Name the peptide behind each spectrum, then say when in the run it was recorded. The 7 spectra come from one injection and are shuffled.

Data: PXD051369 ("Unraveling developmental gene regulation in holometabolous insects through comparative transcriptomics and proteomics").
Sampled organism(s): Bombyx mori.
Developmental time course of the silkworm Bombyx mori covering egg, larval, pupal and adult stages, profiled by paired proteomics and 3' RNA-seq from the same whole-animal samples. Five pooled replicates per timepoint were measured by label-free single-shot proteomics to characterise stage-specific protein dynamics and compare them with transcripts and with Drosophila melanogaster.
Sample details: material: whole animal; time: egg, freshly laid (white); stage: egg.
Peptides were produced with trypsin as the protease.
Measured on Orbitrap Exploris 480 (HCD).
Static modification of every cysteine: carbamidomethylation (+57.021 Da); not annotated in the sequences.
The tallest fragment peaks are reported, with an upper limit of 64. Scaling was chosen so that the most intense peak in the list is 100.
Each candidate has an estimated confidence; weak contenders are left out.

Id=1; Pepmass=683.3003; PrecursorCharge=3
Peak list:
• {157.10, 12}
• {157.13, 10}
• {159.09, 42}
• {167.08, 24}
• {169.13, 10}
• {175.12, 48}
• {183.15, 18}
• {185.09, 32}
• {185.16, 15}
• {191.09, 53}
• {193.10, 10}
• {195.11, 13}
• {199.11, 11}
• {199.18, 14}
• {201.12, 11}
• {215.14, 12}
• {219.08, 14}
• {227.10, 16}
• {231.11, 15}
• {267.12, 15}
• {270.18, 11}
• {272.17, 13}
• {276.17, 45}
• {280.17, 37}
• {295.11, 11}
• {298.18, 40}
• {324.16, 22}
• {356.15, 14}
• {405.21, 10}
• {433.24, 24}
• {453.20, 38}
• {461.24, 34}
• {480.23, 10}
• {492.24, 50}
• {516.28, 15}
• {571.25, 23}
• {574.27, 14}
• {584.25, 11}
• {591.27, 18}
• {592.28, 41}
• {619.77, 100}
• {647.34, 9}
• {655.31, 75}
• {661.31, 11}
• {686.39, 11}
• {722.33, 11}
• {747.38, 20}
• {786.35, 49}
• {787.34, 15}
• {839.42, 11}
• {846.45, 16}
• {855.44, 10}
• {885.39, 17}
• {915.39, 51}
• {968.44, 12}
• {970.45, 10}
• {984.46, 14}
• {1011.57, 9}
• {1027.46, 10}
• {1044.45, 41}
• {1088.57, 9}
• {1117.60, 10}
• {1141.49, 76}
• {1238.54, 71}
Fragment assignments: {"int(PS-CO)": 157.10, "int(PS-H2O)": 167.08, "y1": 175.12, "int(PS)": 185.09, "a2": 191.09, "int(PP)": 195.11, "int(PE-CO)": 199.11, "int(SI)": 201.12, "b2": 219.08, "int(PE)": 227.10, "int(YM-CO)": 267.12, "y2": 276.17, "int(PSI-H2O)": 280.17, "int(YM)": 295.11, "int(PSI)": 298.18, "int(PPE)": 324.16, "int(PEE)": 356.15, "y3": 405.21, "int(PPEE)": 453.20, "int(PSIY)": 461.24, "y4": 492.24, "y9++": 571.25, "int(PSIYM)": 592.28, "y10++": 619.77, "y5": 655.31, "b6-H2O": 661.31, "y6": 786.35, "y7": 915.39, "y9": 1141.49, "y10": 1238.54}
Candidate: SMPSIYMPPEEMYSETR [confident, 99%]
RT (min): 96.3

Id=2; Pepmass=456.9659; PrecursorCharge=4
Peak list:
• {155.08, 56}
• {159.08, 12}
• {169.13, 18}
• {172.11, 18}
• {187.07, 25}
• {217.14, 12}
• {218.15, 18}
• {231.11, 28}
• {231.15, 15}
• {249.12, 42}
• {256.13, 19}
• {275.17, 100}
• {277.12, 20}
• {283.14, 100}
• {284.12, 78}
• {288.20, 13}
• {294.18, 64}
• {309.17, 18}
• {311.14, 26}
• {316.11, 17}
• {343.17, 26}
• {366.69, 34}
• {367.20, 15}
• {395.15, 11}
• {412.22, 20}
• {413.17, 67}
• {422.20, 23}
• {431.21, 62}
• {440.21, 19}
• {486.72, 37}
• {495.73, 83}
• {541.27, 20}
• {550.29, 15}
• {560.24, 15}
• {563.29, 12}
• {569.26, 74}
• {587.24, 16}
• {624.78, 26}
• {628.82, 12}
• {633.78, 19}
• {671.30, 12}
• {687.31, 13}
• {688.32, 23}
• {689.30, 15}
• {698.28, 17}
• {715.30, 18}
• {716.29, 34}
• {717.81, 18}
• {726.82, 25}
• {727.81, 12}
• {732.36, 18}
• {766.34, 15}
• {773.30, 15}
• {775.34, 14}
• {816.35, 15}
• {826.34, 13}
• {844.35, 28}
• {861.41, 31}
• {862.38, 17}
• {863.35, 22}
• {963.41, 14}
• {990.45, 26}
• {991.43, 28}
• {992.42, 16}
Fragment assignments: {"int(PG)": 155.08, "int(GE-CO)": 159.08, "int(GE)": 187.07, "y2": 218.15, "int(EF-CO)": 249.12, "y3": 275.17, "int(EF)": 277.12, "int(PGE)": 284.12, "y6++": 309.17, "int(GEE)": 316.11, "y7++": 366.69, "int(KPGE)": 412.22, "int(PGEE)": 413.17, "y8-H2O++": 422.20, "y8++": 431.21, "y9-H2O++": 486.72, "y9++": 495.73, "y10++": 569.26, "y11-H2O++": 624.78, "y11++": 633.78, "b6-NH3": 671.30, "b6": 688.32, "y12-H2O++": 689.30, "y13-H2O++": 717.81, "y13++": 726.82, "y7": 732.36, "y14-H2O++": 766.34, "y14++": 775.34, "y8": 861.41, "y9": 990.45}
Candidate: FKPGEEFEEDRADGAK [confident, 99%]
RT (min): 44.7

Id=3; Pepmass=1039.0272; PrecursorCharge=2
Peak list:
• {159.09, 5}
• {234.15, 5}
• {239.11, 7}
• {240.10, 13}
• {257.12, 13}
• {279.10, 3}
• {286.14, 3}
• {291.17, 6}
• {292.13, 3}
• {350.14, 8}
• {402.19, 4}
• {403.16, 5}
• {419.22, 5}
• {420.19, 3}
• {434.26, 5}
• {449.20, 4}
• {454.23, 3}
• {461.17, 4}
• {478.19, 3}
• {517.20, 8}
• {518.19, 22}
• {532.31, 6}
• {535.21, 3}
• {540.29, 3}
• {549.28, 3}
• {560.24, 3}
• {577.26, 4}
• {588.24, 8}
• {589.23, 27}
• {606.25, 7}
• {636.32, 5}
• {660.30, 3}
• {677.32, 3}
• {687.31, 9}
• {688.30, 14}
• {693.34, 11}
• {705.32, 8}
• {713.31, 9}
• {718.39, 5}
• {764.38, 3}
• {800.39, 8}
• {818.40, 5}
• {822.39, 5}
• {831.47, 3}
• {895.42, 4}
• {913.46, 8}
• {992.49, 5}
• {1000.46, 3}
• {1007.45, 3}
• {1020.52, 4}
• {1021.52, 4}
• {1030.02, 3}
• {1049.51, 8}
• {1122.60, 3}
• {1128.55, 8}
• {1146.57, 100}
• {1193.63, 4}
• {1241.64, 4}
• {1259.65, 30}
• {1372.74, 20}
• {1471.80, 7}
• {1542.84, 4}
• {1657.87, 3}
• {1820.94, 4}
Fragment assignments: {"y2": 234.15, "b2-H2O": 239.11, "b2-NH3": 240.10, "b2": 257.12, "int(YD)": 279.10, "int(DAV)": 286.14, "int(QY)": 292.13, "int(YDA)": 350.14, "b3-NH3": 403.16, "b3": 420.19, "y4": 434.26, "int(YDAV)": 449.20, "int(PGGLE)": 454.23, "int(QYDA)": 478.19, "b4-H2O": 517.20, "b4-NH3": 518.19, "b4": 535.21, "y5": 549.28, "b5-H2O": 588.24, "b5-NH3": 589.23, "b5": 606.25, "y6": 636.32, "a6": 677.32, "b6-H2O": 687.31, "b6-NH3": 688.30, "y7": 693.34, "b6": 705.32, "b7-H2O": 800.39, "b7": 818.40, "y8": 822.39, "y10": 992.49, "precursor-H2O++": 1030.02, "y11": 1049.51, "y12-H2O": 1128.55, "y12": 1146.57, "y13-H2O": 1241.64, "y13": 1259.65, "y14": 1372.74, "y15": 1471.80, "y16": 1542.84, "y17": 1657.87, "y18": 1820.94}
Candidate: QQYDAVILPGGLEGSDSLSK [confident, 99%]
RT (min): 95.5

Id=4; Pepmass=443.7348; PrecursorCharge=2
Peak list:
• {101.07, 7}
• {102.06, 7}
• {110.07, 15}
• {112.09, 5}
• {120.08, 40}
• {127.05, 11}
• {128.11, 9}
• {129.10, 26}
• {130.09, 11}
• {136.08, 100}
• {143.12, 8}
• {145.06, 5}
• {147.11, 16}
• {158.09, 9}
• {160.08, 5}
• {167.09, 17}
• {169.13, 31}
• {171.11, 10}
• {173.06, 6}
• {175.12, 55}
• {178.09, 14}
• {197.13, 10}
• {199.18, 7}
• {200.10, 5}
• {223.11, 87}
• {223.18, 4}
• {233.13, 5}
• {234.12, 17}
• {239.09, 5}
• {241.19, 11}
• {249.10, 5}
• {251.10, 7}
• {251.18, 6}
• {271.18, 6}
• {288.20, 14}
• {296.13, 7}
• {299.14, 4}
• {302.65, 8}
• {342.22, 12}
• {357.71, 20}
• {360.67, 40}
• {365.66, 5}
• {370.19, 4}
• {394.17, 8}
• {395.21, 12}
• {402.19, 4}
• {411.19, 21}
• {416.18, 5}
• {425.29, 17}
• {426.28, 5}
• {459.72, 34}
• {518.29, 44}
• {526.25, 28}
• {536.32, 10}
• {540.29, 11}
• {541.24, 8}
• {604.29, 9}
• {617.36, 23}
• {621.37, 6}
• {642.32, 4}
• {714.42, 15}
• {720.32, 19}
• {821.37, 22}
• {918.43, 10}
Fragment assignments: {"immonium E": 102.06, "immonium R-NH3": 112.09, "a2": 145.06, "y1-NH3": 158.09, "b2": 173.06, "y1": 175.12, "y2-NH3": 271.18, "y2": 288.20, "y6++": 357.71, "y4": 518.29, "y5": 617.36, "y6": 714.42}
Candidate: GDPVTELR [confident, 99%]
RT (min): 49.2

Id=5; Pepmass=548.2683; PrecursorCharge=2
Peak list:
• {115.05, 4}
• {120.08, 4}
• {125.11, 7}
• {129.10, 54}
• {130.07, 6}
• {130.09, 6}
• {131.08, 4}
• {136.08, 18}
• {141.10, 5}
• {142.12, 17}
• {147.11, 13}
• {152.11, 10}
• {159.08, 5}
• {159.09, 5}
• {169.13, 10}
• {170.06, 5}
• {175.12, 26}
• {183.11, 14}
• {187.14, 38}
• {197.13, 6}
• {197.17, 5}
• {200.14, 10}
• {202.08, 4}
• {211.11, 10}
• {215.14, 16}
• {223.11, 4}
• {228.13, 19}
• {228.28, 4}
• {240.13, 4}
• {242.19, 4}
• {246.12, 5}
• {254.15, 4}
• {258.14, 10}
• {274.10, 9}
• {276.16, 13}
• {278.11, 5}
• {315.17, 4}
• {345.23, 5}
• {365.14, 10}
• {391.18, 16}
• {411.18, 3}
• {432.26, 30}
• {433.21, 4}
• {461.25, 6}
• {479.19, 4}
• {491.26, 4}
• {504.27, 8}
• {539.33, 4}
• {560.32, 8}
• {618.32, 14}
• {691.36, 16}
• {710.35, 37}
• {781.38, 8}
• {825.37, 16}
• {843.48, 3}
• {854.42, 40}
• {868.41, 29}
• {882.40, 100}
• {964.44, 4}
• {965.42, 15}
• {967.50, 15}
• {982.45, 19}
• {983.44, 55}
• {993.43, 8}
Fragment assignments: {"y1-H2O": 129.10, "y1-NH3": 130.09, "immonium Y": 136.08, "y1": 147.11, "a2": 200.14, "b2-NH3": 211.11, "b2": 228.13, "y2-H2O": 258.14, "y2": 276.16, "b3": 315.17, "int(NSY)": 365.14, "y3": 391.18, "int(NSYN)": 479.19, "y4": 504.27, "y5": 618.32, "y6": 781.38, "y7": 868.41, "y8-H2O": 964.44, "y8-NH3": 965.42, "y8": 982.45}
Candidate: INSYNIDEK [confident, 99%]
RT (min): 42.9

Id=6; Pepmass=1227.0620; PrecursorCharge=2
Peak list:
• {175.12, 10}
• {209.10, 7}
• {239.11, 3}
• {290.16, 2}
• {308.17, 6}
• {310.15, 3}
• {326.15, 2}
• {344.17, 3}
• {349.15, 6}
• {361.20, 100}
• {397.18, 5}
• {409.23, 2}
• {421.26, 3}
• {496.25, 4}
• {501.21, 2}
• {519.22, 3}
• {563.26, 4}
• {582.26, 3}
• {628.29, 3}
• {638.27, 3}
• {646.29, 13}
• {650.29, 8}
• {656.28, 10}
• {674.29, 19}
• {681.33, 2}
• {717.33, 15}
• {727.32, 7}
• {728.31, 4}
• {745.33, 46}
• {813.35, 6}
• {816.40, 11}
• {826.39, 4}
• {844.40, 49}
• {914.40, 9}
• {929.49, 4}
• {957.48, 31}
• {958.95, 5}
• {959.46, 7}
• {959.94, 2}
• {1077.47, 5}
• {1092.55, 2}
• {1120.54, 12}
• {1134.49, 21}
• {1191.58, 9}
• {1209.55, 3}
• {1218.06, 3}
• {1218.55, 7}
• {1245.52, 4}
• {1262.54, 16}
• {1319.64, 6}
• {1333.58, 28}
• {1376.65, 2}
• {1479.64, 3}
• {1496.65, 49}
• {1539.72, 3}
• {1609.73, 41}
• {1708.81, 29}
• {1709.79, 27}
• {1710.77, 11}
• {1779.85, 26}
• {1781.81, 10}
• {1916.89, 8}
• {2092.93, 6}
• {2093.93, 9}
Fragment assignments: {"y1": 175.12, "int(HA)": 209.10, "int(TH)": 239.11, "int(HAV)": 308.17, "int(THA)": 310.15, "int(STH)": 326.15, "y2-NH3": 344.17, "b3": 349.15, "y2": 361.20, "int(STHA)": 397.18, "int(HAVI)": 421.26, "b5-H2O": 519.22, "y4": 563.26, "a6": 646.29, "y5": 650.29, "b6-H2O": 656.28, "b6": 674.29, "a7": 717.33, "b7-H2O": 727.32, "b7": 745.33, "y6": 813.35, "a8": 816.40, "b8-H2O": 826.39, "b8": 844.40, "y7": 914.40, "a9": 929.49, "b9": 957.48, "y16++": 958.95, "y16++ isotope": 959.46, "y8": 1077.47, "a10": 1092.55, "b10": 1120.54, "y9": 1134.49, "b11": 1191.58, "precursor-H2O++": 1218.06, "precursor-NH3++": 1218.55, "y10-NH3": 1245.52, "y10": 1262.54, "b12": 1319.64, "y11": 1333.58, "y12": 1496.65, "b14": 1539.72, "y13": 1609.73, "y14": 1708.81, "y15": 1779.85, "y16": 1916.89, "b19": 2092.93, "b19 isotope": 2093.93}
Candidate: YGQSTHAVIYAQGYTYSSDWR [confident, 99%]
RT (min): 76.8

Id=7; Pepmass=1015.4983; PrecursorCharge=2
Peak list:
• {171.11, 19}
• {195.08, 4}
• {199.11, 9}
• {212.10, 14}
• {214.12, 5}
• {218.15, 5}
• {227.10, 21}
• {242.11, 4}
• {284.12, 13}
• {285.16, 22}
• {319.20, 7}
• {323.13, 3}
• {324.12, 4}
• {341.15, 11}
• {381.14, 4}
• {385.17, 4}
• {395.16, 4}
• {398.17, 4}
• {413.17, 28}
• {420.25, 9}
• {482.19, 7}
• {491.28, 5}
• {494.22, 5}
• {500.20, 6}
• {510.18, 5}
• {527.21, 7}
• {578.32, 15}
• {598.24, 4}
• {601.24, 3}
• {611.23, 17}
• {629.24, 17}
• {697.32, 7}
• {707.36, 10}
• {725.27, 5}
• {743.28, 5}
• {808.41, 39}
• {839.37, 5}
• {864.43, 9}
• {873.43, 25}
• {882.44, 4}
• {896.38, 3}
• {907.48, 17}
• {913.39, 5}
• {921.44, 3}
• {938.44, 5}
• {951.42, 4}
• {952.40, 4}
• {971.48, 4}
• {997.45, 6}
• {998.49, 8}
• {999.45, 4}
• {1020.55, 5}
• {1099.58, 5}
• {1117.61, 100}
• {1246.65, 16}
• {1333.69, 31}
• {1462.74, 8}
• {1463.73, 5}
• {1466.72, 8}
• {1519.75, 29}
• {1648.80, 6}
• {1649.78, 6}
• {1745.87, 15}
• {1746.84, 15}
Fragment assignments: {"b2": 171.11, "int(PE-CO)": 199.11, "int(NP)": 212.10, "int(VN)": 214.12, "y2": 218.15, "int(PE)": 227.10, "int(PEG)": 284.12, "b3": 285.16, "y3": 319.20, "int(NPE-H2O)": 323.13, "int(NPE)": 341.15, "int(NPEG)": 398.17, "int(PEGE)": 413.17, "y4": 420.25, "y5": 491.28, "b5-NH3": 494.22, "int(PEGES)": 500.20, "y6": 578.32, "int(PEGESE)": 629.24, "b7": 697.32, "y7": 707.36, "y8": 808.41, "y17-H2O++": 864.43, "y17++": 873.43, "y9": 907.48, "b9": 913.39, "y18-H2O++": 921.44, "y19-NH3++": 971.48, "y10": 1020.55, "y11": 1117.61, "y12": 1246.65, "y13": 1333.69, "y14": 1462.74, "y15": 1519.75, "y16": 1648.80, "y17": 1745.87}
Candidate: AVNPEGESEPLVTESATTAK [confident, 99%]
RT (min): 62.8